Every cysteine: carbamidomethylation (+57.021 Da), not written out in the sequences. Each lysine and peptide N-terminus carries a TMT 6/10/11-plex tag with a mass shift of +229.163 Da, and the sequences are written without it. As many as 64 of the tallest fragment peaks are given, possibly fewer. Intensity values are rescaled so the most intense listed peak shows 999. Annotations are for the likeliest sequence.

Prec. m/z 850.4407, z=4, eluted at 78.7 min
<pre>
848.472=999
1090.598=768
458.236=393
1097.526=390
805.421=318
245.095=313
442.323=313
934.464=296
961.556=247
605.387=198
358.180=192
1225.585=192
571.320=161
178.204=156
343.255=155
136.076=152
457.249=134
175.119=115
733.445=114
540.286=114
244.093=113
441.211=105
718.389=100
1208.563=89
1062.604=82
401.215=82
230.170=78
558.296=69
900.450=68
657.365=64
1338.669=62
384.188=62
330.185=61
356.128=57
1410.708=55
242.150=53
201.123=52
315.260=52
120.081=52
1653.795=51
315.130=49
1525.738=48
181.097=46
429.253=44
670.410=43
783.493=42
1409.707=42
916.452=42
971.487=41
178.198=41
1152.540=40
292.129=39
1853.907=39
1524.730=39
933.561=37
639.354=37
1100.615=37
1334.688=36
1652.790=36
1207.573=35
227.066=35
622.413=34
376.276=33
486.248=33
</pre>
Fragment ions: {"y1 +R": 175.12, "y3 +PE": 401.22, "y4 +G": 458.24, "y5 +I": 571.32, "y6 +F": 718.39, "y7 +S": 805.42, "y8 +E": 934.46, "y9 +Y": 1097.53, "y10 +Q": 1225.59, "y11 +L": 1338.67, "y12 +A": 1409.71, "y13 +D": 1524.73, "y14 +Q": 1652.79, "b1 +I": 343.26, "b2 +V": 442.32, "b3 +Y": 605.39, "b4 +Q": 733.45, "b5 +D": 848.47, "b6 +I": 961.56, "b7 +E": 1090.60, "b9 +PM[Oxidation]": 1334.69, "y3-NH3": 384.19, "y4-NH3": 441.21, "y8-H2O": 916.45, "y10-H2O": 1207.57, "y10-NH3": 1208.56, "a1": 315.26, "a6": 933.56, "a7": 1062.60, "internal-VT": 201.12, "internal-LQ": 242.15, "internal-QD": 244.09, "internal-PM[Oxidation]": 245.10, "internal-YQ": 292.13, "internal-QDA": 315.13, "internal-PM[Oxidation]I": 358.18, "internal-PM[Oxidation]IV": 457.25, "internal-PM[Oxidation]IVT": 558.30, "internal-PM[Oxidation]IVTV": 657.37, "imm(F)": 120.08, "imm(Y)": 136.08, "cleaved tag": 230.17, "y12 iso1": 1410.71, "y13 iso1": 1525.74, "y14 iso1": 1653.80}
Best hit: IVYQDIEPM[Oxidation]IVTVQDALQYESFIGPER 0.99
Modified residues: oxidation on M9
Elemental formula: C151[13C]4H241N34[15N]O48S
Calculated monoisotopic mass: 3397.7319 Da
Bonds covered: 21 of 26
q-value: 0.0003
Source protein: Aldehyde oxidase 3 (Aox3, G3X982)
Order not shown by the fragments: P8-M9, I10-V13, P25-E26

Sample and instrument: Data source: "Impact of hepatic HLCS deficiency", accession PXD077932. The sample analysed here came from Mus musculus. Sample conditions: run type: fraction series; material: liver; genotype: Hlcs floxed; time: 24 h fasted; tmt mix: eGFP-injected control and iCre-injected Hlcs liver knockout; fraction: 3. The peptides come from proteins digested with trypsin. Recorded with HCD fragmentation (instrument: Orbitrap Fusion Lumos).